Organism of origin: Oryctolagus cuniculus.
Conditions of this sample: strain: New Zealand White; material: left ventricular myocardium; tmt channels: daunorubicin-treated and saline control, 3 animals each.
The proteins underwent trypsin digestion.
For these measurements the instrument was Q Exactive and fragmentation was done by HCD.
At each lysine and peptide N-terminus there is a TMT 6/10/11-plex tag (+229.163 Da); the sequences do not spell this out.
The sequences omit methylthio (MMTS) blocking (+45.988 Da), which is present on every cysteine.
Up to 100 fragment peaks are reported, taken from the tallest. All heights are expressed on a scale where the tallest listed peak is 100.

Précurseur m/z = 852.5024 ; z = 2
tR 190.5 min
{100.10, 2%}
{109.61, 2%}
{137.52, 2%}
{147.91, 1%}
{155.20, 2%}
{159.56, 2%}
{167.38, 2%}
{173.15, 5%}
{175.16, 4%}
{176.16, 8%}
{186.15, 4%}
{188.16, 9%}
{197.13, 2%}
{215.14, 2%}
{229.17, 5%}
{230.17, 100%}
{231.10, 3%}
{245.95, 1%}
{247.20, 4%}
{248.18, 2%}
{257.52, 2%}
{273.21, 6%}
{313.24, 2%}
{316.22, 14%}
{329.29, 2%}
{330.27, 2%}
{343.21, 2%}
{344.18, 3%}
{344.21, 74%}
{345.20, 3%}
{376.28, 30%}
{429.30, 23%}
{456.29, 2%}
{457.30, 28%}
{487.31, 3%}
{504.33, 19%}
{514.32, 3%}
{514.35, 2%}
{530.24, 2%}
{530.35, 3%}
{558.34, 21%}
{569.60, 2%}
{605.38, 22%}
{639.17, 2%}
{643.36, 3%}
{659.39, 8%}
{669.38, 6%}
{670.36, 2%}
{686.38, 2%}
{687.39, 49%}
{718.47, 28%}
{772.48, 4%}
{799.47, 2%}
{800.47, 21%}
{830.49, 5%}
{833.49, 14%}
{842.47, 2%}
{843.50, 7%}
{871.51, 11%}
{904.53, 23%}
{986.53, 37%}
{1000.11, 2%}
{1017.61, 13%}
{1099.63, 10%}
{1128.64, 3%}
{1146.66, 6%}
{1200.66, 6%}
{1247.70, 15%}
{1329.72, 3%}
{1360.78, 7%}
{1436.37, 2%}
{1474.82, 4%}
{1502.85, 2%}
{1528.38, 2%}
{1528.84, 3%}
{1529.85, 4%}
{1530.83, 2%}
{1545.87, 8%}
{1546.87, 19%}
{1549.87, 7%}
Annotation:
197.13 → internal-IT-H2O
215.14 → internal-IT
230.17 → tag ion
231.10 → internal-TE
316.22 → a1
344.18 → internal-ITE
344.21 → b1
376.28 → y1
429.30 → a2
457.30 → b2
487.31 → y2-NH3
504.33 → y2
530.35 → a3
558.34 → b3
605.38 → y3
659.39 → a4
669.38 → b4-H2O
670.36 → b4-NH3
687.39 → b4
718.47 → y4
772.48 → a5
800.47 → b5
833.49 → y5
843.50 → p-H2O++
871.51 → b6
904.53 → y6
986.53 → b7
1017.61 → y7
1099.63 → b8
1128.64 → y8-H2O
1146.66 → y8
1200.66 → b9
1247.70 → y9
1360.78 → y10
Assignment: NITEIADLTQK
Estimated probability: 99%
Molecular formula: C69[13C]8H132N16[15N]2O24; Precursor error: +1.8 ppm; Bond coverage: 10 of 10; Protein match: Troponin I, cardiac muscle (TNNI3, P02646); Taxon: Oryctolagus cuniculus; Residues the ladder does not order: none